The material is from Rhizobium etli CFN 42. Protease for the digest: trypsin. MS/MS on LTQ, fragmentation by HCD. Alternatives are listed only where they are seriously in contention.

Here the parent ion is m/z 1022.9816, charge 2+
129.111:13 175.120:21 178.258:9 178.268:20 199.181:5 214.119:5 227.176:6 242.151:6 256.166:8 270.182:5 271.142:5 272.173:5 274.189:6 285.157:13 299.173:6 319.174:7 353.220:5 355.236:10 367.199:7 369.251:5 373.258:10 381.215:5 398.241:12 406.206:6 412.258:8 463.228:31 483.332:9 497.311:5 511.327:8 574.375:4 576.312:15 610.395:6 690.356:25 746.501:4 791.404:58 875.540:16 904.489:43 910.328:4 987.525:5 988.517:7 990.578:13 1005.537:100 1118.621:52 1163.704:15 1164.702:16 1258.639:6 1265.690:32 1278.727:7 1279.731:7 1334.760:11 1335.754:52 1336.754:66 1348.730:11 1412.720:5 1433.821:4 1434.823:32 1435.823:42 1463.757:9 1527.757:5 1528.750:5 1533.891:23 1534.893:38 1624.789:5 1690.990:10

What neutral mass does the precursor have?
2043.949 Da, where the mass equals 2 times (m/z − 1.00728).

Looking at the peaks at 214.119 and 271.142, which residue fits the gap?
The gap equals 57.023 and corresponds to glycine (G), which has a residue mass of 57.021.

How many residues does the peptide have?
19 residues.

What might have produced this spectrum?
VNGSC[+57.0215]DM[+15.9949]FLTLTNLGSGSR
How sure: 0.99

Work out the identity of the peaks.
[(1005.537, "y10"), (791.404, "y8"), (1118.621, "y11"), (904.489, "y9"), (1265.690, "y12"), (463.228, "y5"), (690.356, "y7"), (175.120, "y1"), (576.312, "y6"), (285.157, "int NLG"), (1348.730, "y13-CH4SO"), (1463.757, "y14-CH4SO"), (988.517, "y10-NH3"), (319.174, "y3"), (406.206, "y4"), (1528.750, "y14 iso1"), (1412.720, "y13"), (1527.757, "y14"), (214.119, "b2"), (271.142, "b3"), (987.525, "y10-H2O")]

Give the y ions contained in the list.
y1, y3, y4, y5, y6, y7, y8, y9, y10, y11, y12, y13 and y14.